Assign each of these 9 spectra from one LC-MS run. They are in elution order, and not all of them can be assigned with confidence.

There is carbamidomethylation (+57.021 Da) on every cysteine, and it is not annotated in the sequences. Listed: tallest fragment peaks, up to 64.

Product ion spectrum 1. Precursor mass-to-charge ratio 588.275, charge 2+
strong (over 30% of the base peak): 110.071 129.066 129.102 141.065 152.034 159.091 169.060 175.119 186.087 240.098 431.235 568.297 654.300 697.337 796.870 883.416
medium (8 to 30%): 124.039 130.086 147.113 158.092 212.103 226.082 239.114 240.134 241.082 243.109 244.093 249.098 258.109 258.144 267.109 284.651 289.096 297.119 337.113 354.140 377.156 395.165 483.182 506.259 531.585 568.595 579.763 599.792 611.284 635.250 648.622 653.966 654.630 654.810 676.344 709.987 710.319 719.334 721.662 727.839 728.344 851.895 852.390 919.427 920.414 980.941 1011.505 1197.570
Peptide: QQNECQIQK
Confidence in the match: more likely than not, 80%
Other possibilities: something unlisted (less likely, 20%)
Peak annotations: 129.102 [y1-H2O]; 130.086 [y1-NH3]; 147.113 [y1]; 239.114 [b2-H2O]; 240.098 [b2-NH3]; 258.144 [y2-NH3]; 354.140 [b3-NH3]; 483.182 [b4-NH3]; 579.763 [precursor-NH3²⁺]; 676.344 [y5]; 919.427 [y7]

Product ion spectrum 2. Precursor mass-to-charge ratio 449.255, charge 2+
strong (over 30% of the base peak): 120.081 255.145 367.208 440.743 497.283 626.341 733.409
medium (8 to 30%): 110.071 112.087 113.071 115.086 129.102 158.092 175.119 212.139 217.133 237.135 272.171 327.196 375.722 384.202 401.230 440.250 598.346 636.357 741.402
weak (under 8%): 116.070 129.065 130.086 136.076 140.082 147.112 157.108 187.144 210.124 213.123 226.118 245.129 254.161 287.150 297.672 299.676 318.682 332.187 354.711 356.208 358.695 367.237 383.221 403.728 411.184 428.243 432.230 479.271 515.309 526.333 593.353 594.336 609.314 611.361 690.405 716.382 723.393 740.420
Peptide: FPRPQPR
Confidence in the match: almost certain, 98%
Peak annotations: 112.087 [imm R-NH3]; 120.081 [imm F]; 157.108 [y1-H2O]; 158.092 [y1-NH3]; 175.119 [y1]; 217.133 [a2]; 226.118 [int(PQ)]; 245.129 [b2]; 254.161 [y2-H2O]; 255.145 [y2-NH3]; 272.171 [y2]; 318.682 [y5-NH3²⁺]; 327.196 [y5²⁺]; 367.208 [y6-NH3²⁺]; 375.722 [y6²⁺]; 383.221 [b3-H2O]; 384.202 [b3-NH3]; 401.230 [b3]; 440.250 [precursor-H2O²⁺]; 440.743 [precursor-NH3²⁺]; 479.271 [y4-H2O]; 497.283 [y4]; 598.346 [a5]; 609.314 [b5-NH3]; 626.341 [b5]; 636.357 [y5-NH3]; 723.393 [b6]; 733.409 [y6-NH3]

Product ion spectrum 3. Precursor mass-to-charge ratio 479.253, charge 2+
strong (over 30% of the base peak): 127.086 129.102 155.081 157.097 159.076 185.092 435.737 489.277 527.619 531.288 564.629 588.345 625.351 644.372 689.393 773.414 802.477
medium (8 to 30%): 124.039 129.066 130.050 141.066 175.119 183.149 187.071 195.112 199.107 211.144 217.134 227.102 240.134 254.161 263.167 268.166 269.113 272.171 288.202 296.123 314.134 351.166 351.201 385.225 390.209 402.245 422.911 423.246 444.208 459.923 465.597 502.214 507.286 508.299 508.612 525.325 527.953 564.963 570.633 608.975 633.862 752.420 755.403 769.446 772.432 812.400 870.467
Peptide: SPQ[+0.9840]LQ[+0.9840]NLR
Confidence in the match: almost certain, 98%
Peak annotations: 157.097 [a2]; 175.119 [y1]; 185.092 [b2]; 288.202 [y2]; 296.123 [b3-H2O]; 314.134 [b3]; 402.245 [y3]; 435.737 [y7²⁺]; 531.288 [y4]; 644.372 [y5]; 773.414 [y6]; 870.467 [y7]

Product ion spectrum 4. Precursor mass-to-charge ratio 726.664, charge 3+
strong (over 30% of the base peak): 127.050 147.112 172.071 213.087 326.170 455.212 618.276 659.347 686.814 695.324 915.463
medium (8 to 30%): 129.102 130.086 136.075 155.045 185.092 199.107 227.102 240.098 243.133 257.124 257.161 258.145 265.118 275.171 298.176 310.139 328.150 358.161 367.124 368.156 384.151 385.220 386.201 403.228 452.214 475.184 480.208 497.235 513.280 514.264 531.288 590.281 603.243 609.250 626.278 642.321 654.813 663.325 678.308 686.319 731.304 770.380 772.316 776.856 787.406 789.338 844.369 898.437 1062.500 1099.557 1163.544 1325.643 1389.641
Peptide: GNPDIEYPETM[+15.9949]QQQQQQK
Confidence in the match: almost certain, 99%
Peak annotations: 129.102 [y1-H2O]; 130.086 [y1-NH3]; 136.075 [imm Y]; 147.112 [y1]; 155.045 [b2-NH3]; 172.071 [b2]; 185.092 [int(PD-CO)]; 199.107 [int(PE-CO)]; 213.087 [int(PD)]; 227.102 [int(PE)]; 243.133 [int(IE)]; 257.124 [int(QQ)]; 257.161 [y2-H2O]; 258.145 [y2-NH3]; 275.171 [y2]; 310.139 [int(PET-H2O)]; 326.170 [int(PDI)]; 328.150 [int(PET)]; 358.161 [int(DIE)]; 367.124 [b4-NH3]; 384.151 [b4]; 385.220 [y3-H2O]; 386.201 [y3-NH3]; 403.228 [y3]; 455.212 [int(PDIE)]; 475.184 [int(PETM[+15.9949])]; 480.208 [b5-NH3]; 497.235 [b5]; 513.280 [y4-H2O]; 514.264 [y4-NH3]; 531.288 [y4]; 603.243 [int(PETM[+15.9949]Q)]; 609.250 [b6-NH3]; 618.276 [int(PDIEY)]; 626.278 [b6]; 642.321 [y5-NH3]; 659.347 [y5]; 663.325 [y11-CH4SO²⁺]; 686.319 [y11-H2O²⁺]; 686.814 [y11-NH3²⁺]; 695.324 [y11²⁺]; 731.304 [int(PETM[+15.9949]QQ)]; 770.380 [y6-NH3]; 772.316 [b7-NH3]; 776.856 [y12²⁺]; 787.406 [y6]; 789.338 [b7]; 898.437 [y7-NH3]; 915.463 [y7]; 1062.500 [y8]; 1163.544 [y9]; 1325.643 [y11-CH4SO]; 1389.641 [y11]

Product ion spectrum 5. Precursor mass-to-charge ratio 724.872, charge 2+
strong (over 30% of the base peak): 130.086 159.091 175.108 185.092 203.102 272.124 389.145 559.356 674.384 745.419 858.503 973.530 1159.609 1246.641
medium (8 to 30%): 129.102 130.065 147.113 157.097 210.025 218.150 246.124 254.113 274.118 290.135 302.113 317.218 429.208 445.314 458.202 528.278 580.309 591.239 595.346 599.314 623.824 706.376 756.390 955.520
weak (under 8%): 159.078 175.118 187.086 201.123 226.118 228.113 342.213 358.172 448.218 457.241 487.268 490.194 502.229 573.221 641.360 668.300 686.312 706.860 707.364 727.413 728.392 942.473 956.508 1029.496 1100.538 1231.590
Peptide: TTSWDLAN[+0.9840]NKVAK
Confidence in the match: highly likely, 90%
Other possibilities: TTSWDLANN[+0.9840]KVAK (less likely, 5%)
Localization is not certain.
Peak annotations (first sequence): 129.102 [y1-H2O]; 130.086 [y1-NH3]; 147.113 [y1]; 159.091 [imm W]; 175.108 [a2]; 185.092 [b2-H2O]; 201.123 [y2-NH3]; 203.102 [b2]; 218.150 [y2]; 246.124 [int(SW-CO)]; 272.124 [b3-H2O]; 274.118 [int(SW)]; 290.135 [b3]; 302.113 [int(WD)]; 317.218 [y3]; 342.213 [int(NKV)]; 358.172 [int(N[+0.9840]NK)]; 389.145 [int(SWD)]; 429.208 [int(AN[+0.9840]NK)]; 445.314 [y4]; 457.241 [int(N[+0.9840]NKV)]; 458.202 [b4-H2O]; 487.268 [y9²⁺]; 490.194 [int(TSWD)]; 502.229 [int(SWDL)]; 559.356 [y5]; 580.309 [y10²⁺]; 591.239 [b5]; 623.824 [y11²⁺]; 674.384 [y6]; 686.312 [b6-H2O]; 728.392 [y7-NH3]; 745.419 [y7]; 858.503 [y8]; 955.520 [y9-H2O]; 956.508 [y9-NH3]; 973.530 [y9]; 1159.609 [y10]; 1231.590 [b11]; 1246.641 [y11]

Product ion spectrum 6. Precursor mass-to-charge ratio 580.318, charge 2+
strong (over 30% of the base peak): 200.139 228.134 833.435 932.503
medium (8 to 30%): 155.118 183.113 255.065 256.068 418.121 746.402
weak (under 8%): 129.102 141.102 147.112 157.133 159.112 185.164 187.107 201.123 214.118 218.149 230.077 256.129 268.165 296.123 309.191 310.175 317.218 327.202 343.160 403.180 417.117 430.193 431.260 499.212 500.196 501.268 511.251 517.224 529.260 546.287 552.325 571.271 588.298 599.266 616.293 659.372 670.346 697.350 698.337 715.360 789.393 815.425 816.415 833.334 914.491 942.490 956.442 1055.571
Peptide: NIVSSLDNVAK
Confidence in the match: almost certain, 99%
Peak annotations: 129.102 [y1-H2O]; 147.112 [y1]; 159.112 [int(VS-CO)]; 187.107 [int(VS)]; 200.139 [a2]; 201.123 [y2-NH3]; 214.118 [int(NV)]; 218.149 [y2]; 228.134 [b2]; 230.077 [int(DN)]; 309.191 [b3-H2O]; 310.175 [b3-NH3]; 317.218 [y3]; 327.202 [b3]; 343.160 [int(LDN)]; 403.180 [int(SSLD)]; 430.193 [int(SLDN)]; 431.260 [y4]; 501.268 [b5]; 529.260 [y5-NH3]; 546.287 [y5]; 659.372 [y6]; 746.402 [y7]; 815.425 [y8-H2O]; 816.415 [y8-NH3]; 833.435 [y8]; 914.491 [y9-H2O]; 932.503 [y9]; 942.490 [b9]

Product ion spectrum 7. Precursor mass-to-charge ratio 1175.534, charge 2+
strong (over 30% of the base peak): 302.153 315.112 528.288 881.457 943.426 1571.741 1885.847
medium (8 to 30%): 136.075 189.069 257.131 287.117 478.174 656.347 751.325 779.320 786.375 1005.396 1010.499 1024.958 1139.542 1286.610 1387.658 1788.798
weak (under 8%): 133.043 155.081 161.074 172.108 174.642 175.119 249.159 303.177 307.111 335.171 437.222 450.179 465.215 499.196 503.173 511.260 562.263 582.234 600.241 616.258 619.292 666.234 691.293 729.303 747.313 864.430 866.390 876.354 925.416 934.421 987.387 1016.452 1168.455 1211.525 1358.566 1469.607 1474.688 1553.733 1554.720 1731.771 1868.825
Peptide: GMIYPGCPSTFEEPQQPQQR
Confidence in the match: almost certain, 99%
Peak annotations: 133.043 [imm C(cam)]; 136.075 [imm Y]; 155.081 [int(PG)]; 161.074 [a2]; 175.119 [y1]; 189.069 [b2]; 302.153 [b3]; 303.177 [y2]; 315.112 [int(PGC)]; 437.222 [a4]; 465.215 [b4]; 478.174 [int(YPGC)]; 499.196 [int(PGCPS)]; 511.260 [y4-NH3]; 528.288 [y4]; 562.263 [b5]; 600.241 [int(PGCPST)]; 619.292 [b6]; 656.347 [y5]; 691.293 [int(PSTFEE)]; 751.325 [a7]; 779.320 [b7]; 786.375 [y13²⁺]; 864.430 [y7-NH3]; 866.390 [y14²⁺]; 881.457 [y7]; 934.421 [y16-H2O²⁺]; 943.426 [y16²⁺]; 1010.499 [y8]; 1016.452 [y17-NH3²⁺]; 1024.958 [y17²⁺]; 1139.542 [y9]; 1211.525 [b11]; 1286.610 [y10]; 1387.658 [y11]; 1469.607 [b13]; 1474.688 [y12]; 1553.733 [y13-H2O]; 1554.720 [y13-NH3]; 1571.741 [y13]; 1731.771 [y14]; 1788.798 [y15]; 1868.825 [y16-NH3]; 1885.847 [y16]

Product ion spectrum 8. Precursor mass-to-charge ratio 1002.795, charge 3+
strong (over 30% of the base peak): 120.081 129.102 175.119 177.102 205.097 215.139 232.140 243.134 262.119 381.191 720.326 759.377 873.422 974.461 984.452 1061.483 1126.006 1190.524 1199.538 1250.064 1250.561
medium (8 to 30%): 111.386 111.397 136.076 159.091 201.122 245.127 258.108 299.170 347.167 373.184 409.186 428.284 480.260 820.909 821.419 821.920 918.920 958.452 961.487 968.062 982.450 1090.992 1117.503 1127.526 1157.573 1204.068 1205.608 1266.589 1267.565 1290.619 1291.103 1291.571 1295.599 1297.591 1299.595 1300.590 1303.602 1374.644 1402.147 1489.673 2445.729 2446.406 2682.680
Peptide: unassigned

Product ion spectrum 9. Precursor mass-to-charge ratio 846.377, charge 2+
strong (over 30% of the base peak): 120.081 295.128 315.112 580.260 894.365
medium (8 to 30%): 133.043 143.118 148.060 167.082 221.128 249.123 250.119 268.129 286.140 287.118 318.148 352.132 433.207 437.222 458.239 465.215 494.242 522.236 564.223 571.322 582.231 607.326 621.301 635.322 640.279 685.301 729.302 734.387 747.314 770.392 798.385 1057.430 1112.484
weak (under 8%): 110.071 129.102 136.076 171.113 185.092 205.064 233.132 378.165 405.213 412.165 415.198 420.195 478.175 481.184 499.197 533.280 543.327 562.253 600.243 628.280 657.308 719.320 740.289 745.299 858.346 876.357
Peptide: GIFGM[+15.9949]IYPGCPSTFE
Confidence in the match: almost certain, 99%
Peak annotations: 120.081 [imm F]; 133.043 [imm C(cam)]; 136.076 [imm Y]; 143.118 [a2]; 148.060 [y1]; 167.082 [int(PS-H2O)]; 171.113 [b2]; 185.092 [int(PS)]; 205.064 [int(GM[+15.9949])]; 221.128 [int(TF-CO)]; 249.123 [int(TF)]; 268.129 [int(PST-H2O)]; 286.140 [int(PST)]; 295.128 [y2]; 315.112 [int(PGC)]; 318.148 [int(GM[+15.9949]I)]; 352.132 [int(FGM[+15.9949])]; 378.165 [y3-H2O]; 412.165 [int(PGCP)]; 433.207 [int(PSTF)]; 458.239 [b5-CH4SO]; 465.215 [int(IFGM[+15.9949])]; 478.175 [int(YPGC)]; 494.242 [a5]; 499.197 [int(PGCPS)]; 522.236 [b5]; 562.253 [y5-H2O]; 571.322 [b6-CH4SO]; 580.260 [y5]; 600.243 [int(PGCPST)]; 607.326 [a6]; 635.322 [b6]; 734.387 [b7-CH4SO]; 740.289 [y6]; 770.392 [a7]; 798.385 [b7]; 876.357 [y8-H2O]; 894.365 [y8]; 1057.430 [y9]; 1112.484 [b10]

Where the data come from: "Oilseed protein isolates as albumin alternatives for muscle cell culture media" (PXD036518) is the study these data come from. Conditions of this sample: organism: Glycine max; material: soybean protein isolate; extract: alkaline extraction, acid precipitation, soluble at pH 7.2, ultrafiltration 3 kDa. Proteins were proteolysed with trypsin. For these measurements the instrument was Orbitrap Exploris 480 and fragmentation was done by HCD.